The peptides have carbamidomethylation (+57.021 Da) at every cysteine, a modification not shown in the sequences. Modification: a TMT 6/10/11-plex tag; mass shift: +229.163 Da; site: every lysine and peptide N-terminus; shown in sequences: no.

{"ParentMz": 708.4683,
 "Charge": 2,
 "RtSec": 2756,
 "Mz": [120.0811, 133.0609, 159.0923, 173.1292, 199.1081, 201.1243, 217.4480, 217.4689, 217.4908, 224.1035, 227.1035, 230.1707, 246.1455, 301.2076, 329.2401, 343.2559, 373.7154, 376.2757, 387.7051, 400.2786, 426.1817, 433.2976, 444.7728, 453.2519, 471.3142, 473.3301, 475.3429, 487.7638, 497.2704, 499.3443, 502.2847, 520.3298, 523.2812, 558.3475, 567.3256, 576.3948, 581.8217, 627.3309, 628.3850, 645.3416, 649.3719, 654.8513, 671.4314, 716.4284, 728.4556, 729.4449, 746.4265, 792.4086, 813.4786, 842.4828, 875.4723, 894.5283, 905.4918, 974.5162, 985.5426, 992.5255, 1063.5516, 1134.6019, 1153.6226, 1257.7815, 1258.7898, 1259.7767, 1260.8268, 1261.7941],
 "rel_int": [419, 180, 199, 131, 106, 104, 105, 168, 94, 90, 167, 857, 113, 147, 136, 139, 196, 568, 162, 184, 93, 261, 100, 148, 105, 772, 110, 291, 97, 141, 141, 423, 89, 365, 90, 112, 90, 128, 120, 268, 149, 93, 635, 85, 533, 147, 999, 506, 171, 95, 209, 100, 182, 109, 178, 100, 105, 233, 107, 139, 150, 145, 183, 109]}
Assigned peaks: 376.2757 y1 +K; 475.3429 y2 +V; 576.3948 y3 +T; 301.2076 b1 +A; 400.2786 b2 +V; 499.3443 b3 +V; 628.3850 b4 +E; 230.1707 whole tag
Putative IDs:
1. AVVELVTVK (85%)
Chemical formula: C60[13C]8H120N12[15N]2O17 | Share of listed intensity explained: 16% | Backbone bonds with an ion: 7 of 8 | Protein match: Renin receptor (Atp6ap2, Q6AXS4) | Protein positions: 260-268 | Organism: Rattus norvegicus | Order taken from the database: L5-V6

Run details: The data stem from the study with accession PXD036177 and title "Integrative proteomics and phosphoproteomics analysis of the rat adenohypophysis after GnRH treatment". Taxonomy: Rattus norvegicus. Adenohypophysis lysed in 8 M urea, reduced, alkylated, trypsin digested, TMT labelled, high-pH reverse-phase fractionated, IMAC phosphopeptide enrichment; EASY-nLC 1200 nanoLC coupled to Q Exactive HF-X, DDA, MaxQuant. The sample: material: adenohypophysis; multiplexed conditions: negative control and GnRH (gonadorelin) treated. Proteins were proteolysed with trypsin. Ion dissociation was performed by HCD.